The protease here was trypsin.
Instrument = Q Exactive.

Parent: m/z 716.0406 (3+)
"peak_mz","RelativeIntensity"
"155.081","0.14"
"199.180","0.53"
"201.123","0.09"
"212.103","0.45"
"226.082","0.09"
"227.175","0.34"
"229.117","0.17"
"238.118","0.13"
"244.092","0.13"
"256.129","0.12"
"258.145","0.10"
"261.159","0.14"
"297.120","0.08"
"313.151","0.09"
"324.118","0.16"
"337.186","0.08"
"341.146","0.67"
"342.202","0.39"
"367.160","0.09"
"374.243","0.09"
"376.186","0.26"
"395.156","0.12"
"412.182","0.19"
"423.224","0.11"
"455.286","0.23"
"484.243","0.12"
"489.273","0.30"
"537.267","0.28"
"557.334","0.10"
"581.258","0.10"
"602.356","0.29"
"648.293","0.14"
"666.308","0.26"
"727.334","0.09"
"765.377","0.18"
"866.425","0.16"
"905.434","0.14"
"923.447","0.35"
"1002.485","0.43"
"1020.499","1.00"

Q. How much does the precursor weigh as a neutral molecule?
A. It comes to 2145.100 Da, via (m/z − 1.00728) × 3.

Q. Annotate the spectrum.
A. 423.224 y3, 537.267 y4, 666.308 y5, 765.377 y6, 866.425 y7, 923.447 y8, 1020.499 y9, 227.175 b2, 455.286 b4, 258.145 y2-H2O, 648.293 y5-H2O, 905.434 y8-H2O, 1002.485 y9-H2O, 199.180 a2, 155.081 int(PG), 201.123 int(TV), 212.103 int(PN), 226.082 int(NE-H2O), 229.117 int(ID), 238.118 int(PGT-H2O), 244.092 int(NE), 256.129 int(PGT), 261.159 int(LF), 341.146 int(PNE), 342.202 int(LID), 376.186 int(DLF), 412.182 int(PNEA), 484.243 int(PGTVE), 489.273 int(IDLF)

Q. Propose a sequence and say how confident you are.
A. ILIDLFPNEAPGTVENFEK
Probability correct: 0.98